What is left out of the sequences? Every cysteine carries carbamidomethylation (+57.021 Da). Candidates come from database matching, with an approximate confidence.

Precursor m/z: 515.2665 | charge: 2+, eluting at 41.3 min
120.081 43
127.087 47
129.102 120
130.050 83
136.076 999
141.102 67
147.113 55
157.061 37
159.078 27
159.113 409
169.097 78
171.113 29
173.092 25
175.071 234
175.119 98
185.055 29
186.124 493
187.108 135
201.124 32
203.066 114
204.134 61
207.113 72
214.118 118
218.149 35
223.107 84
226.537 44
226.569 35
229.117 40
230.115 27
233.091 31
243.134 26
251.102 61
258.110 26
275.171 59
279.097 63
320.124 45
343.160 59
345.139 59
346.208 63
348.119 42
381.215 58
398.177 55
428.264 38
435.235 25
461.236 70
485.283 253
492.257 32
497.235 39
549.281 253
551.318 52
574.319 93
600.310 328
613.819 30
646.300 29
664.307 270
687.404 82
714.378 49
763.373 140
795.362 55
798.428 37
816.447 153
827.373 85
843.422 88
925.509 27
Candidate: SVEYGLYAK
Est. probability: 0.85
Not ruled out: another sequence or form (prob. 0.15)
Modified residues: none | Elemental formula: C48H72N10O15 | Calculated mass: 1028.5179 Da | Precursor error: +0.6 ppm | Matched intensity: 33% | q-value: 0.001 | Source protein: Zn-dependent protease-like protein (Ferpe_1909, H9UEL5) | Position in protein: 366-374 | Species: Fervidobacterium pennivorans | Residues whose order the peaks leave open: S1-V2, G5-L6
Explained peaks:
m/z 136.076: immonium Y
m/z 159.113: a2
m/z 187.108: b2
m/z 129.102: y1-H2O
m/z 843.422: y7
m/z 169.097: b2-H2O
m/z 381.215: y3
m/z 147.113: y1
m/z 551.318: y5
m/z 714.378: y6
m/z 497.235: int YGLY
m/z 218.149: y2
m/z 201.124: y2-NH3

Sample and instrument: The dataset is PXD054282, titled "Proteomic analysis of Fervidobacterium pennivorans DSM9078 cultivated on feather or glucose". Material from Fervidobacterium pennivorans DSM 9078 was analysed. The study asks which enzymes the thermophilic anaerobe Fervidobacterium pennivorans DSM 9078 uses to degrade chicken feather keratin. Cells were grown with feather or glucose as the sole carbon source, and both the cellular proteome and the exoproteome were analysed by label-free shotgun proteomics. Sample conditions: strain: DSM 9078; genome: CP003260. enzyme=trypsin. What were the spectra measured on? Orbitrap Exploris 480.